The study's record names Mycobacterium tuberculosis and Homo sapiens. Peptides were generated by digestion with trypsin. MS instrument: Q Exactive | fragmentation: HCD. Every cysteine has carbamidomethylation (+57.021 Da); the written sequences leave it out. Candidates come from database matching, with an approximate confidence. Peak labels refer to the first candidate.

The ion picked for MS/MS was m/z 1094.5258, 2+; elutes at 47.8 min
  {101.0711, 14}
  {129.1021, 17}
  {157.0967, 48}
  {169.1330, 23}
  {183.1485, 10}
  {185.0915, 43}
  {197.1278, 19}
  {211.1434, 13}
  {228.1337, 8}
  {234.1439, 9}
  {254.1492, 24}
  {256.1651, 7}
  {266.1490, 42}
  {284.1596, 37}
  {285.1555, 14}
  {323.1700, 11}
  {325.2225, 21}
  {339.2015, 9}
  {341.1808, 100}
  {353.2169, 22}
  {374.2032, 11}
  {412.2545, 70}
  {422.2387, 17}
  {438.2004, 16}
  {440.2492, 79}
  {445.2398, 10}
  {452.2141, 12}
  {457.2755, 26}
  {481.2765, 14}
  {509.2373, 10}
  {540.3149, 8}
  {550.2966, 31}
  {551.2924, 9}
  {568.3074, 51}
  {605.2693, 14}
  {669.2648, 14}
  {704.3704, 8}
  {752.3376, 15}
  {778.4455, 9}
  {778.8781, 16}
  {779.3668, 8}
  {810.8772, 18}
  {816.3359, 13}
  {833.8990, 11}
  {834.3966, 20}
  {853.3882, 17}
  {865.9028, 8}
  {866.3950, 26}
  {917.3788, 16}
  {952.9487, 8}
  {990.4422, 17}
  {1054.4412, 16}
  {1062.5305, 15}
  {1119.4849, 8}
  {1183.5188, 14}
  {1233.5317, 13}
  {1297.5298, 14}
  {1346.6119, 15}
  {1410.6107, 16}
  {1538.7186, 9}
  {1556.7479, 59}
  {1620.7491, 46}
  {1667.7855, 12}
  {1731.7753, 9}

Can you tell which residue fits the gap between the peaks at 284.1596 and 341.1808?
The residue matching the gap of 57.0212 is glycine (G), residue mass 57.0215.

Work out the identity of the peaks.
y2 +SK (234.1439), y4 +GM(ox) (438.2004), y5 +A (509.2373), y6 +C (669.2648), y7 +F (816.3359), y8 +T (917.3788), y9 +H (1054.4412), y11 +NE (1297.5298), y12 +L (1410.6107), y14 +PI (1620.7491), y14^2 (810.8772), y17^2 +GVQ (952.9487), b2 +SP (185.0915), b3 +V (284.1596), b4 +G (341.1808), b5 +V (440.2492), b6 +Q (568.3074), b8 +PI (778.4455), y1-H2O (129.1021), y4-CH4SO (374.2032), y5-CH4SO (445.2398), y6-CH4SO (605.2693), y7-CH4SO (752.3376), y8-CH4SO (853.3882), y9-CH4SO (990.4422), y10-CH4SO (1119.4849), y11-CH4SO (1233.5317), y12-CH4SO (1346.6119), y14-CH4SO (1556.7479), y14-CH4SO^2 (778.8781), y15-NH3 (1731.7753), y15-H2O^2 (865.9028), y15-NH3^2 (866.3950), b3-H2O (266.1490), b4-H2O (323.1700), b5-H2O (422.2387), b6-H2O (550.2966), a2 (157.0967), a3 (256.1651), a5 (412.2545), a6 (540.3149), precursor-CH4SO^2 (1062.5305), int PV-CO (169.1330), int PI-CO (183.1485), int PV (197.1278), int PI (211.1434), int VQ (228.1337), int PVG (254.1492), int GVQ (285.1555), int QPI (339.2015), int PVGV (353.2169), int PVGVQ (481.2765), int PILNEH (704.3704), immonium Q (101.0711)

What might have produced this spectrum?
1) SPVGVQPILNEHTFCAGM(ox)SK (99%)

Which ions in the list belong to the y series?
y2, y4, y5, y6, y7, y8, y9, y11, y12, y14 and y17.

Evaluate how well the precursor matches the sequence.
With a calculated m/z of 1094.5299, the error comes to -3.8 ppm.

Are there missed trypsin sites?
None were missed.